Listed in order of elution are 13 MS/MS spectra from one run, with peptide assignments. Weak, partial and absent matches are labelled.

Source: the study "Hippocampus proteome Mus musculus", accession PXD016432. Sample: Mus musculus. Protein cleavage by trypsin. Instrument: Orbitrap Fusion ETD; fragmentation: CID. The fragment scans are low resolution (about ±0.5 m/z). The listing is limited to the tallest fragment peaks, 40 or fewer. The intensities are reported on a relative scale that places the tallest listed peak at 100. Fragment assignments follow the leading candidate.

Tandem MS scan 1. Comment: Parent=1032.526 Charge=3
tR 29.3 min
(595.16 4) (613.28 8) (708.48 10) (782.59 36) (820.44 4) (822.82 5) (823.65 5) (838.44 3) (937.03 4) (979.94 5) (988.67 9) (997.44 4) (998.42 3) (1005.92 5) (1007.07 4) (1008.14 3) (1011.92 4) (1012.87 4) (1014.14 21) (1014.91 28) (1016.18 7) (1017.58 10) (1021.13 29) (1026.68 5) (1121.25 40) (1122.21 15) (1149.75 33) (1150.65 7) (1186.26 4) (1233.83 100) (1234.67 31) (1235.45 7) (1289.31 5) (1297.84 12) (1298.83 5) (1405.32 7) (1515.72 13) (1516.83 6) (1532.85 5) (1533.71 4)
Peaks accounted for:
  708.48 y7
  782.59 y16++
  988.67 y19++ +QQR
  1121.25 y22++ +PPA
  1149.75 y23++ +G
  1233.83 y25++ +PA
  822.82 y25+++
  1297.84 y26++ +Q
  1405.32 y28++ +SQ
  1532.85 b14
  613.28 b5-NH3
  838.44 b8-NH3
  1515.72 b14-NH3
  1026.68 precursor-H2O+++
  1516.83 b14-NH3 13C
  1533.71 b14 13C
Peptide candidates:
1. (cam)-QTSQQPAGPPAQQRPPPQGGPPQPGPGPQR (prob. 30%)
Observed mass: 3094.556 Da

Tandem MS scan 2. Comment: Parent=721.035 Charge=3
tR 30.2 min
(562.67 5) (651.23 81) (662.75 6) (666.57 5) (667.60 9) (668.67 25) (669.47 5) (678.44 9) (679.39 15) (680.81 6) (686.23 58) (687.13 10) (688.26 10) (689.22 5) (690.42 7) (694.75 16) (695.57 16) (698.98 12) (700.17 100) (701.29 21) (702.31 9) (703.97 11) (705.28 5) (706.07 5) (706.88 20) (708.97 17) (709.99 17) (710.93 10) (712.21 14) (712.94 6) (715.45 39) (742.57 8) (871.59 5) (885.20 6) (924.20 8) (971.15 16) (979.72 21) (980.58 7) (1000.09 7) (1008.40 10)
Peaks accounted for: none
Peptide candidates: unknown
Observed mass: 2160.083 Da

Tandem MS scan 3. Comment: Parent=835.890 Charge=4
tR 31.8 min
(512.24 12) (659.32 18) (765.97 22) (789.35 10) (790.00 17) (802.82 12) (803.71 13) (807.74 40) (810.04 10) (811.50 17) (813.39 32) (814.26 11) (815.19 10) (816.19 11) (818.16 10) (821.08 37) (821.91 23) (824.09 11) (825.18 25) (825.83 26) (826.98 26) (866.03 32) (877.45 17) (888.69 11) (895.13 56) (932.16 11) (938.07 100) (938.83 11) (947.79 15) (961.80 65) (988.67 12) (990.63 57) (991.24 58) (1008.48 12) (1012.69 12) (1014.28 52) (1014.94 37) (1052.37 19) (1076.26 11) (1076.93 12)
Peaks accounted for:
  811.50 y9
  991.24 y20++
  765.97 y24+++
  866.03 y28+++
  895.13 y29+++ +S
  938.07 y30+++ +E
  961.80 y31+++ +A
  990.63 y32+++ +S
  1014.28 y33+++ +A
  659.32 b7
  512.24 b6-H2O
  813.39 y26+++ or y17++
Peptide candidates:
1. (carb)-AGEASAESTGAADGAAPEEGEAKKTEAPAAAGPEAK (prob. 35%)
Observed mass: 3339.531 Da

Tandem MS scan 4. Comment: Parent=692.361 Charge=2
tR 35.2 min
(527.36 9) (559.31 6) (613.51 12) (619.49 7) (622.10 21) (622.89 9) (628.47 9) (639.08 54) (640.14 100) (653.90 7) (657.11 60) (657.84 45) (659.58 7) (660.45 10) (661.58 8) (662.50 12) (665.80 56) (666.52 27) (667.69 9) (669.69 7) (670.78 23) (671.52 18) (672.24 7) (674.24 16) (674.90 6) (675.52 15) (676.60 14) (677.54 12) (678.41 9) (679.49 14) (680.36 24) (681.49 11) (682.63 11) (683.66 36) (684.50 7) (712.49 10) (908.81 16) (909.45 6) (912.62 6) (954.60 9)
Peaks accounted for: none
Peptide candidates: unknown
Observed mass: 1382.707 Da

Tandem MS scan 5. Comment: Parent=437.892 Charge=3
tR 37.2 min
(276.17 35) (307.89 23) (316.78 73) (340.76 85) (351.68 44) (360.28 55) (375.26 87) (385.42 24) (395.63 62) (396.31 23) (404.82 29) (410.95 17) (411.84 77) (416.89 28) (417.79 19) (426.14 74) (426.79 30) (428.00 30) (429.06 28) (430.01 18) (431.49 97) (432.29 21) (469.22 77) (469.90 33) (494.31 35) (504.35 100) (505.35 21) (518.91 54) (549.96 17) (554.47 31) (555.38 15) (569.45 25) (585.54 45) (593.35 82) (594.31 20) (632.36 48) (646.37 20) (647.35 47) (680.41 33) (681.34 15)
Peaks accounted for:
  276.17 y2 +TR
  375.26 y3 +V
  504.35 y4 +E
  632.36 y5 +Q
  316.78 y5++
  360.28 y6++ +S
  494.31 b4
  593.35 b5 +V
  680.41 b6 +S
  340.76 b6++
  404.82 b7++ +Q
  469.22 b8++ +E
  518.91 b9++ +V
  569.45 b10++ +T
  307.89 y5-H2O++
  505.35 y4 13C
  594.31 b5 13C
  681.34 b6 13C
Peptide candidates:
1. (carb)-HIAEVSQEVTR (prob. 75%)
Observed mass: 1310.654 Da

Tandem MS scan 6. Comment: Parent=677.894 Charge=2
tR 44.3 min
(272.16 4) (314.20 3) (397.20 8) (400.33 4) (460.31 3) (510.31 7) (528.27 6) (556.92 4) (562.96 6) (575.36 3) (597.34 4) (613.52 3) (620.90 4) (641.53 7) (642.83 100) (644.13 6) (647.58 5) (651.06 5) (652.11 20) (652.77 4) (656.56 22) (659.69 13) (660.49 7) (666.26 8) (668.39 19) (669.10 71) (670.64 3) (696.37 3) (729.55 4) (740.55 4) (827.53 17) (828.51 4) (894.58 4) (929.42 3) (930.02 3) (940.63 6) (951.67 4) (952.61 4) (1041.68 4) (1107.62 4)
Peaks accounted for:
  272.16 y2 +PR
  400.33 y3 +K
  641.53 y5 +LQ
  740.55 y6 +V
  940.63 y8 +IS
  1041.68 y9 +T
  556.92 y10++ +A
  620.90 y11++ +Q
  314.20 b3 +(carb)-AQA
  397.20 b4-H2O
  597.34 b6-H2O
  696.37 b7-H2O
  827.53 y7 or b8
  669.10 precursor-H2O++
Peptide candidates:
1. (carb)-AQATISVLQKPR (prob. 90%)
PTMs: carbamylation on the N-terminus
Cleavages seen: 8 of 11
Observed mass: 1353.773 Da

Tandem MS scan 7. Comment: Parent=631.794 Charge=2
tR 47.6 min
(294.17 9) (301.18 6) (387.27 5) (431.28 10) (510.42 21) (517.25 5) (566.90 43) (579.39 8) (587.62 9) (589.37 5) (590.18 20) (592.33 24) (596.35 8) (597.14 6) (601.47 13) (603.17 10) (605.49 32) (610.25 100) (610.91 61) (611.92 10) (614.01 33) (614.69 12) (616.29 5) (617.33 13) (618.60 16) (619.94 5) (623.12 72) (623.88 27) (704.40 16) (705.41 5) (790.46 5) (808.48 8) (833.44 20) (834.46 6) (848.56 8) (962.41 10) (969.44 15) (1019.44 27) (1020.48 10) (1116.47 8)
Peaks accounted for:
  294.17 y2 +FK
  431.28 y3 +H
  617.33 y4 +W
  704.40 y5 +S
  833.44 y6 +E
  962.41 y7 +E
  1019.44 y8 +G
  510.42 y8++
  566.90 y9++ +L
  301.18 b3 +(carb)-SLG
  969.44 b8
  1116.47 b9 +F
  623.12 precursor-H2O++
  705.41 y5 13C
  834.46 y6 13C
  1020.48 y8 13C
Peptide candidates:
1. (carb)-SLGEESWHFK (prob. 85%)
PTMs: carbamylation on the N-terminus
Cleavages seen: 9 of 9
Observed mass: 1261.573 Da

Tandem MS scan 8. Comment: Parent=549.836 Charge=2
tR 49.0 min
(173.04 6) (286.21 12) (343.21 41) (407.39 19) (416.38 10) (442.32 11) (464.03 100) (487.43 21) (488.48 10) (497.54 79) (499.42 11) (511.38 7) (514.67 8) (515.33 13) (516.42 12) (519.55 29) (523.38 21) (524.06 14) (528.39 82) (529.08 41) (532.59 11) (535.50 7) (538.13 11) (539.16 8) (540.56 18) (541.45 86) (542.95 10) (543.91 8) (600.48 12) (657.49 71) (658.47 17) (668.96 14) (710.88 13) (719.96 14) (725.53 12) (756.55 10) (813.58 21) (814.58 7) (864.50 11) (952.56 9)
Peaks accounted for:
  416.38 y3 +LRK
  487.43 y4 +A
  600.48 y5 +L
  657.49 y6 +G
  756.55 y7 +V
  813.58 y8 +G
  407.39 y8++
  464.03 y9++ +L
  173.04 b1 +(carb)-E
  286.21 b2 +L
  343.21 b3 +G
  442.32 b4 +V
  499.42 b5 +G
  952.56 b9
  658.47 y6 13C
  814.58 y8 13C
Peptide candidates:
1. (carb)-ELGVGLALRK (prob. 90%)
PTMs: carbamylation on the N-terminus
Cleavages seen: 8 of 9
Observed mass: 1097.657 Da

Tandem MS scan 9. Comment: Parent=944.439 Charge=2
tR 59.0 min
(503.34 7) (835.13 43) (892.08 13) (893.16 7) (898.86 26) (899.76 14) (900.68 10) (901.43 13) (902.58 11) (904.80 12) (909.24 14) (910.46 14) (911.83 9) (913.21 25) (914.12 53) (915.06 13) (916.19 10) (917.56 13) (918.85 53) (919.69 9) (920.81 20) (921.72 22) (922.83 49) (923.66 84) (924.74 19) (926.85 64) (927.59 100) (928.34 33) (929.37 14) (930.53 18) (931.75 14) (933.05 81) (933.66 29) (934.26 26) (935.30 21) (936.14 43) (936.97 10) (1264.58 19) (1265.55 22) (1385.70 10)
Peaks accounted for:
  1264.58 y11 or b11-H2O
Peptide candidates:
1. (carb)-C(cam)GIIHPGEDFLC(cam)LEGK (prob. 15%)
2. (carb)-C(cam)GILHPGEDFLC(cam)LEGK (prob. 15%)
The sequence fits with Ile and with Leu.
Observed mass: 1886.863 Da

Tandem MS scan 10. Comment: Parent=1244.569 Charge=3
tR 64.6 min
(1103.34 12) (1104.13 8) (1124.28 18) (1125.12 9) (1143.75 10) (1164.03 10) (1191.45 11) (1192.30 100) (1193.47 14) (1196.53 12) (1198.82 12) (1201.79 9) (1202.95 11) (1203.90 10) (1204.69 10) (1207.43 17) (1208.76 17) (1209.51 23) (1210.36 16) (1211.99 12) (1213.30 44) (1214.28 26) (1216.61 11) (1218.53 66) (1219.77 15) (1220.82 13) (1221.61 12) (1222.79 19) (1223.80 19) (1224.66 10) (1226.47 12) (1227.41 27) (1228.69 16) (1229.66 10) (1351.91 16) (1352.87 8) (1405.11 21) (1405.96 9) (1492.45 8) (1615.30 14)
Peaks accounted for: none
Peptide candidates: no reliable match
Observed mass: 3730.685 Da

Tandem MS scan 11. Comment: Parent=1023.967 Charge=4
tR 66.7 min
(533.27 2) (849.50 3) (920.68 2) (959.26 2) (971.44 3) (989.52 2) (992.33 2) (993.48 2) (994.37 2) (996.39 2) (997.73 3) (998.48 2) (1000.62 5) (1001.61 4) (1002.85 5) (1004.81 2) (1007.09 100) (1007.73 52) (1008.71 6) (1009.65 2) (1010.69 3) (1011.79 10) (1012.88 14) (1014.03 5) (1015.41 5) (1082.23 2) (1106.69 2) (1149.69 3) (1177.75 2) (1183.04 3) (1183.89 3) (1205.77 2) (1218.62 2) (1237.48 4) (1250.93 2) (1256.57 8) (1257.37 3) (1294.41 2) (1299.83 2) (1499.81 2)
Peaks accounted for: none
Peptide candidates: unknown
Observed mass: 4091.839 Da

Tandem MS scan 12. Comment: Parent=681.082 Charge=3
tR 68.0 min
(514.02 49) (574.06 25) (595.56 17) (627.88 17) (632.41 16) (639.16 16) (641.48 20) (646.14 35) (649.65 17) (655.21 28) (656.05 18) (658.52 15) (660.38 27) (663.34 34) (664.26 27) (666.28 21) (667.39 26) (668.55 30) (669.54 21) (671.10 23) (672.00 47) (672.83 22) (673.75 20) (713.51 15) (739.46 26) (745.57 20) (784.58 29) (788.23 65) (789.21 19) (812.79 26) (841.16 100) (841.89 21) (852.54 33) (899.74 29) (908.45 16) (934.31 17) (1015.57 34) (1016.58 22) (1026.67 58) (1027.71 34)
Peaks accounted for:
  632.41 y5
  745.57 y6 +I
  1026.67 y9 +PIA
  514.02 y9++
  595.56 y10++ +Y
  739.46 b6
  852.54 b7 +L
  1015.57 b8 +Y
  899.74 b15++
  1016.58 b8 13C
  1027.71 y9 13C
Peptide candidates:
1. (carb)-RLQVAQLYPIAIFIKPK (prob. 25%)
Observed mass: 2040.224 Da

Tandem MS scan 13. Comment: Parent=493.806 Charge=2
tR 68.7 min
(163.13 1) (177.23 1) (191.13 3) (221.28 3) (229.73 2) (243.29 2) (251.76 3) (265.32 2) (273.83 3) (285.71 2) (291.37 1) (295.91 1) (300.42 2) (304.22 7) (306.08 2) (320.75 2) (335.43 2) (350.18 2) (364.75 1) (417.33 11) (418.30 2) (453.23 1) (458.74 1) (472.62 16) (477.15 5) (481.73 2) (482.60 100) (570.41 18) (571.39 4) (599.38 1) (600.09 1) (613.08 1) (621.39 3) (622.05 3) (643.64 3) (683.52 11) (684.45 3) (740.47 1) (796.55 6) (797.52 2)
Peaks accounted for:
  570.41 y5
  683.52 y6 +I
  796.55 y7 +I
  191.13 b1 +(carb)-F
  304.22 b2 +I
  417.33 b3 +I
  418.30 b3 13C
  571.39 y5 13C
  684.45 y6 13C
  797.52 y7 13C
Peptide candidates:
1. (carb)-FIIPNIVK (prob. 40%)
Observed mass: 985.597 Da